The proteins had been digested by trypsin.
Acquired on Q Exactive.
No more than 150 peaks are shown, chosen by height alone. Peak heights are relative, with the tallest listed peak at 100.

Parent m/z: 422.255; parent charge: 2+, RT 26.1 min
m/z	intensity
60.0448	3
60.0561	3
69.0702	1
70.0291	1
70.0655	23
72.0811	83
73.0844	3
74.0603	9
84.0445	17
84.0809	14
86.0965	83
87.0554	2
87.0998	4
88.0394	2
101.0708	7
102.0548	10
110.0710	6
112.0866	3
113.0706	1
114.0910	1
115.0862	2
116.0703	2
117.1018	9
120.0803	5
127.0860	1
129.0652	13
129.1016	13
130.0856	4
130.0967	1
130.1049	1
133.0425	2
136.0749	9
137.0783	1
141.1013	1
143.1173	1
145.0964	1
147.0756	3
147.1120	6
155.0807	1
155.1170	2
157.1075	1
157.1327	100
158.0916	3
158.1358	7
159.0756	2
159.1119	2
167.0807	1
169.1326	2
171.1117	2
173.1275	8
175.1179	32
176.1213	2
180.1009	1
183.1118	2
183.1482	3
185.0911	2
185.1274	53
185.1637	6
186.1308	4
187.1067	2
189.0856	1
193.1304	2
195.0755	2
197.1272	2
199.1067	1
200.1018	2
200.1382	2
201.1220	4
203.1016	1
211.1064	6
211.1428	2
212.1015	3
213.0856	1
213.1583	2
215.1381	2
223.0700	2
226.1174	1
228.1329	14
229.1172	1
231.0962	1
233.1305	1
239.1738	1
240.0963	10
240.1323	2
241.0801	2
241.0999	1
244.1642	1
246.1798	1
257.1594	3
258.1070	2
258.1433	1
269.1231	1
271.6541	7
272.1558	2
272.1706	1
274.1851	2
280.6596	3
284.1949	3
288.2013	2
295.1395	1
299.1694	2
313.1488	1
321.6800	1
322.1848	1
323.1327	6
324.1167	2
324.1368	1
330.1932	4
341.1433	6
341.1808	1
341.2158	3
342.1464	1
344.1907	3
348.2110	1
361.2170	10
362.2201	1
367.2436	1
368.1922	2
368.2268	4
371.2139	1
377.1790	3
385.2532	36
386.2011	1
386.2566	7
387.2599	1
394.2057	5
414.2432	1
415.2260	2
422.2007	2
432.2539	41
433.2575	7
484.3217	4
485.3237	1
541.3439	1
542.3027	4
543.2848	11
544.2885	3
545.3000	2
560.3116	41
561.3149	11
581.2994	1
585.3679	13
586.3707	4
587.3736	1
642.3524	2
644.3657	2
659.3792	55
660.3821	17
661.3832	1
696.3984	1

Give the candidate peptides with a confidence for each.
  AIVQASVR [99%]

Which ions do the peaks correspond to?
| m/z | ion |
|---|---|
| 175.1179 | y1+ |
| 274.1851 | y2+ |
| 361.2170 | y3+ |
| 432.2539 | y4+ |
| 560.3116 | y5+ |
| 280.6596 | y5++ |
| 659.3792 | y6+ |
| 330.1932 | y6++ |
| 185.1274 | b2+ |
| 284.1949 | b3+ |
| 157.1075 | y1-H2O+ |
| 158.0916 | y1-NH3+ |
| 257.1594 | y2-NH3+ |
| 344.1907 | y3-NH3+ |
| 414.2432 | y4-H2O+ |
| 415.2260 | y4-NH3+ |
| 542.3027 | y5-H2O+ |
| 543.2848 | y5-NH3+ |
| 271.6541 | y5-H2O++ |
| 642.3524 | y6-NH3+ |
| 321.6800 | y6-NH3++ |
| 157.1327 | a2+ |
| 159.0756 | int. AS |
| 159.1119 | int. SV-CO |
| 185.1637 | int. IV-CO |
| 187.1067 | int. SV |
| 200.1018 | int. QA |
| 200.1382 | int. VQ-CO |
| 213.1583 | int. IV |
| 228.1329 | int. VQ |
| 240.1323 | int. ASV-H2O |
| 258.1433 | int. ASV |
| 299.1694 | int. VQA |
| 341.2158 | int. IVQ |
| 386.2011 | int. VQAS |
| 60.0448 | Imm-S |
| 72.0811 | Imm-V |
| 84.0445 | Imm-Q-NH3 |
| 86.0965 | Imm-L/I |
| 101.0708 | Imm-Q |
| 112.0866 | Imm-R-NH3 |
| 73.0844 | Imm-V isotope |
| 87.0998 | Imm-L/I isotope |
| 158.1358 | a2+ isotope |
| 176.1213 | y1+ isotope |
| 186.1308 | b2+ isotope |
| 272.1558 | y5-H2O++ isotope |
| 322.1848 | y6-NH3++ isotope |
| 362.2201 | y3+ isotope |
| 433.2575 | y4+ isotope |
| 544.2885 | y5-NH3+ isotope |
| 561.3149 | y5+ isotope |
| 660.3821 | y6+ isotope |
| 661.3832 | y6+ 2nd isotope |